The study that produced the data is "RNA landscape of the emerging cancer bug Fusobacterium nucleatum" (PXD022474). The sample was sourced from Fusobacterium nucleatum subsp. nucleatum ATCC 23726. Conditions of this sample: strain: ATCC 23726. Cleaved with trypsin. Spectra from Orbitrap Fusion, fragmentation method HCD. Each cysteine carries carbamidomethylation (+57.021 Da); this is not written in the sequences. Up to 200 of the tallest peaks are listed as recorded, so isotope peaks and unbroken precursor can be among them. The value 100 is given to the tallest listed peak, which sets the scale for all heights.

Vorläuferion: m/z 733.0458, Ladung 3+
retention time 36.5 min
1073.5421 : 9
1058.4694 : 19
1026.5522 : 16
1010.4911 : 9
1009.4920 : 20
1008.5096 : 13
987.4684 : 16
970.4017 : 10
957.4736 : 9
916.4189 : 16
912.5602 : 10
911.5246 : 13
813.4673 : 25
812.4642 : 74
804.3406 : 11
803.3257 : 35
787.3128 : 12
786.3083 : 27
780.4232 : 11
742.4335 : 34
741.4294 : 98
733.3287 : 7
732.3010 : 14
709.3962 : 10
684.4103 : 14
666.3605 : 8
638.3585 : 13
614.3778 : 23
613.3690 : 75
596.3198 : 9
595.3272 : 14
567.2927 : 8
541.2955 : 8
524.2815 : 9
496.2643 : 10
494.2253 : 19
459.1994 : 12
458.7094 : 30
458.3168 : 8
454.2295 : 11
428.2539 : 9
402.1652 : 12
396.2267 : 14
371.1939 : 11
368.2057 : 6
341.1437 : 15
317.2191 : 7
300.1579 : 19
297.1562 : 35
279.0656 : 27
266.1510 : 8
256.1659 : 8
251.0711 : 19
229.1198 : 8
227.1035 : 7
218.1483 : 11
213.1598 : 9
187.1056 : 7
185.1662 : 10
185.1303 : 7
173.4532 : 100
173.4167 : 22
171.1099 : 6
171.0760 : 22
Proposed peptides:
1. DM(+31.99)PENLALAALDVAGAPAQVAK, probability 85%
2. something unlisted, probability 15%
Modifications: dioxidation on M2
Explained intensity: 59%
Bond coverage: 12 of 21
Measured neutral mass: 2196.116 Da
Residues whose order the peaks leave open: D1-M2, P3-A7, P17-Q19, A21-K22
Fragment matches: 185.13 internal LA; 218.15 y2; 227.10 internal PE; 229.12 internal LD; 251.07 a2; 256.17 internal ALA; 279.07 b2; 297.16 internal PAQ; 300.16 internal ALD; 317.22 y3; 341.14 internal PEN; 371.19 internal AALD; 396.23 internal PAQV; 428.25 y4-NH3; 454.23 internal PENL; 613.37 y6; 614.38 y6 isotope; 684.41 y7; 741.43 y8; 742.43 y8 isotope; 786.31 b7-NH3; 787.31 b7-NH3 isotope; 803.33 b7; 812.46 y9; 813.47 y9 isotope; 911.52 y10; 916.42 b8; 970.40 b9-NH3; 1026.55 y11; 1058.47 b10